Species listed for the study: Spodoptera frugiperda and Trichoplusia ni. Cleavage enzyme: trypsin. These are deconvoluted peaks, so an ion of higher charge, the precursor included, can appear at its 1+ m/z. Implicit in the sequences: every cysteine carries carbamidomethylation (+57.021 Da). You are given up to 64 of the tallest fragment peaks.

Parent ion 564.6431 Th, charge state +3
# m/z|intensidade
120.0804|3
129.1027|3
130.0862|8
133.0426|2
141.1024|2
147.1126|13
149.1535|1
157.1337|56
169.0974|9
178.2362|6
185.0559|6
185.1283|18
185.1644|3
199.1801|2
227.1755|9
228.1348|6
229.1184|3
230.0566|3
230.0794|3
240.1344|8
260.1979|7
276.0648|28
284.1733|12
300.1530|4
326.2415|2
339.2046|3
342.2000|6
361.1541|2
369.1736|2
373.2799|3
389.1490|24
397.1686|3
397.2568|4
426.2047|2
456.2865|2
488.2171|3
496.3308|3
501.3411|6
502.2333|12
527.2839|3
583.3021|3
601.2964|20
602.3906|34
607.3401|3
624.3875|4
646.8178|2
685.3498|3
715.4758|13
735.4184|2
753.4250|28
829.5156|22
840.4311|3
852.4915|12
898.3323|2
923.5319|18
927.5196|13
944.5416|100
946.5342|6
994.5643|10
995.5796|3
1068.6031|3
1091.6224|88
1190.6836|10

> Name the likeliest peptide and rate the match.
CDILVPAAVEQVIHK [near certain, 99%]

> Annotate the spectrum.
129.1027 = y1-H2O; 130.0862 = y1-NH3; 133.0426 = a1; 141.1024 = int PA-CO; 147.1126 = y1; 169.0974 = int PA; 199.1801 = int IL-CO; 227.1755 = int IL; 228.1348 = int QV; 229.1184 = int DI; 240.1344 = int PAA; 276.0648 = b2; 284.1733 = y2; 300.1530 = int AVE; 326.2415 = int ILV; 339.2046 = int VPAA; 342.2000 = int DIL; 361.1541 = a3; 389.1490 = b3; 397.2568 = y3; 496.3308 = y4; 502.2333 = b4; 601.2964 = b5; 624.3875 = y5; 735.4184 = y6-H2O; 753.4250 = y6; 840.4311 = b8; 852.4915 = y7; 923.5319 = y8; 994.5643 = y9; 1091.6224 = y10; 1190.6836 = y11

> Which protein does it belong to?
glutamate dehydrogenase [NAD(P)(+)] (LOC113496832, A0A7E5VUR1, Trichoplusia ni), residues 373 to 387.

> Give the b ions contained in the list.
b2, b3, b4, b5 and b8.

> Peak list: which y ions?
y1, y2, y3, y4, y5, y6, y7, y8, y9, y10 and y11.

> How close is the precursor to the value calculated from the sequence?
The error is -0.1 ppm relative to the theoretical m/z of 564.6432.